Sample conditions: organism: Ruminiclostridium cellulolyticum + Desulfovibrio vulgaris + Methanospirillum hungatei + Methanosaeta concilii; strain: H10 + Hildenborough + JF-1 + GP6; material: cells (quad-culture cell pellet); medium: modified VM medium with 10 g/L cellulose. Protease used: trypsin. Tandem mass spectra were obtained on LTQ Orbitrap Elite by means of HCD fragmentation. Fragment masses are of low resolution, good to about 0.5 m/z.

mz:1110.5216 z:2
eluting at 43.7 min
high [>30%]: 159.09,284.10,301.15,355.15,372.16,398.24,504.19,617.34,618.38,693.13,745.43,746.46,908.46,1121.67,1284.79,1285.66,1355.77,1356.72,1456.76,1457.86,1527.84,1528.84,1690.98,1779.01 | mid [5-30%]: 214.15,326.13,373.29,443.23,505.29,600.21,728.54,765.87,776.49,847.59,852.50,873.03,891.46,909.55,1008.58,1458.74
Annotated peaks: y4 (504.19), y5 (617.34), y6 (745.43), y7 (908.46), y9 (1121.67), y10 (1284.79), y11 (1355.77), y12 (1456.76), y13 (1527.84), y14 (1690.98), b2 (301.15), b3 (372.16), b4 (443.23), b6 (693.13), y5-NH3 (600.21), y6-NH3 (728.54), y7-NH3 (891.46), y18-H2O^2 (1008.58), b2-NH3 (284.10), b3-NH3 (355.15), b8-H2O (847.59), b3 iso1 (373.29), y4 iso1 (505.29), y5 iso1 (618.38), y6 iso1 (746.46), y7 iso1 (909.55), y13 iso1 (1528.84)
Top candidate: WNAASYATAYNVYQINNEK
Chance of being right: 0.99
Molecular formula: C100H142N26O32
Precursor error: +0.1 ppm
Cleavages seen: 13 of 18
Species: Ruminiclostridium cellulolyticum
Precursor neutral mass: 2219.029 Da
Order taken from the database: W1-N2, N11-V12, N16-K19